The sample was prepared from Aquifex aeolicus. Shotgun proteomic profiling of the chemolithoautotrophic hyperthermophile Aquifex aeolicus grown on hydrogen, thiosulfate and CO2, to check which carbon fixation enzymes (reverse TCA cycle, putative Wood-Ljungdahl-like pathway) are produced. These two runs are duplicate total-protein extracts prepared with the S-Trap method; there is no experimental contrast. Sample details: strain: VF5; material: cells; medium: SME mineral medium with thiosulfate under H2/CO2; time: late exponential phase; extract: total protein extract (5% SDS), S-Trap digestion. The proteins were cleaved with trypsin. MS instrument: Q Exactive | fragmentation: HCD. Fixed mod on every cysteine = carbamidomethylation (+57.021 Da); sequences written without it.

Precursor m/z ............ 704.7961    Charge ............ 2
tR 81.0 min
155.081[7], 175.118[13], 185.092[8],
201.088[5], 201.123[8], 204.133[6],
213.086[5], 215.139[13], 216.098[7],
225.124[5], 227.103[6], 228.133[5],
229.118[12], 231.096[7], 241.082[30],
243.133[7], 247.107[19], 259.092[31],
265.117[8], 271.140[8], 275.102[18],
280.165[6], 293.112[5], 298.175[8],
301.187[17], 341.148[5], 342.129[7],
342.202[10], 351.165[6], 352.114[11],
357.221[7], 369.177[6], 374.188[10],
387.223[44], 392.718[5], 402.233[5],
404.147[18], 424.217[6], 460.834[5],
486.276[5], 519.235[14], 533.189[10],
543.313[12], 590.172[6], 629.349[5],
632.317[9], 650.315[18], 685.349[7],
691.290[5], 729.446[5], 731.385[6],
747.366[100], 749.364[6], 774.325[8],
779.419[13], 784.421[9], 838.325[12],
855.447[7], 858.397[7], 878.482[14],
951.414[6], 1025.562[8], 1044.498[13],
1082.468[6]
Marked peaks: 247.107 [a2], 275.102 [b2], 341.148 [internal-PEN], 374.188 [y6^2], 404.147 [b3], 424.217 [y3], 533.189 [b4], 650.315 [y5], 747.366 [y6], 838.325 [b7-18], 858.397 [y7-18]
Sequence: (pyro)-QYEEEPPENYK
Estimated confidence: probable
Formula: C63H85N13O24; Theoretical neutral mass: 1407.5830 Da; Error: -3.8 ppm; Explained intensity: 31%; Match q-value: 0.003; From protein: Lysine--tRNA ligase (lysS, O67258)